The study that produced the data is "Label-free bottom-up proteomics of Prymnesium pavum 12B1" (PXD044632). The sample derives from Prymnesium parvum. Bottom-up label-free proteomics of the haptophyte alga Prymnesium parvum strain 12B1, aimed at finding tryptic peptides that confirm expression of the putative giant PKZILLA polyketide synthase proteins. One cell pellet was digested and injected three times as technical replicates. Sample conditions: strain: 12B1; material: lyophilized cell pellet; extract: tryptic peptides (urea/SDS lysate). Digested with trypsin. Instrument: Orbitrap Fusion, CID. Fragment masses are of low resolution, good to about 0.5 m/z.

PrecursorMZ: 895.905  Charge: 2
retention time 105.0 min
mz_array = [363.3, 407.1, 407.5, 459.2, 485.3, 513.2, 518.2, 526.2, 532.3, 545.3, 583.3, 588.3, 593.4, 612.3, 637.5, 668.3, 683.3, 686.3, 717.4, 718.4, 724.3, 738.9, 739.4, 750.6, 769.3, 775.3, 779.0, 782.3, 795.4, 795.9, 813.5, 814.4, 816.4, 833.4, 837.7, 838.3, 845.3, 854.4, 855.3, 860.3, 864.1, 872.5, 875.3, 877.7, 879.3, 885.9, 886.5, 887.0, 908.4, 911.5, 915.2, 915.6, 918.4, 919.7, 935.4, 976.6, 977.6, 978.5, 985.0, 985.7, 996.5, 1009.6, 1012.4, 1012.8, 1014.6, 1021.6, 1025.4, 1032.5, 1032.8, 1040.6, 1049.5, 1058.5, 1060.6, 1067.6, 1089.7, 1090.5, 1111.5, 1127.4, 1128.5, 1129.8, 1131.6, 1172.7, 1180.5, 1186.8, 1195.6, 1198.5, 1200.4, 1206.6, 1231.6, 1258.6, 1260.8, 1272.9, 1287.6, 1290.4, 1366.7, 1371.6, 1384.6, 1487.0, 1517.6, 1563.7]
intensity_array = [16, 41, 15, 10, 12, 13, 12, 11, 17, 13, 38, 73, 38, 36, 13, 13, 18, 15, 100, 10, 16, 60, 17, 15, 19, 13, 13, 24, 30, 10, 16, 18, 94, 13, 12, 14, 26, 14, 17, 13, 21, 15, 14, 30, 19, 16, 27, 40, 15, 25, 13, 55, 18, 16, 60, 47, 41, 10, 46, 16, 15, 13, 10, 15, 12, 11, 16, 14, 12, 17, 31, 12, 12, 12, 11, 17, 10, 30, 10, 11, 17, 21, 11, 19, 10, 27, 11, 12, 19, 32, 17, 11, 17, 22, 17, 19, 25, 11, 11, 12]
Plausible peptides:
1. LC[+57.0215]ESEYTLAMWPYK (confidence 0.99)
PTMs: carbamidomethylation on C2
Molecular formula: C82H119N17O24S2
Explained intensity: 18%
Bond coverage: 7 of 13
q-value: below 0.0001
Protein: glucose-6-phosphate 1-epimerase (AB1Y20_009316, A0AB34K1R4)
Protein's organism: Prymnesium parvum
Measured neutral mass: 1789.795 Da
Residues the ladder does not order: L1-C2, E3-Y6, P12-K14
Ions assigned: 407.1 (y3), 593.4 (y4), 724.3 (y5), 782.3 (b6), 795.4 (y6), 887.0 (precursor-H2O 2+), 908.4 (y7), 996.5 (b8), 1009.6 (y8), 1049.5 (b9-H2O), 1067.6 (b9), 1180.5 (b10-H2O), 1198.5 (b10), 1366.7 (b11-H2O), 1371.6 (y11-NH3), 1384.6 (b11), 1517.6 (y12)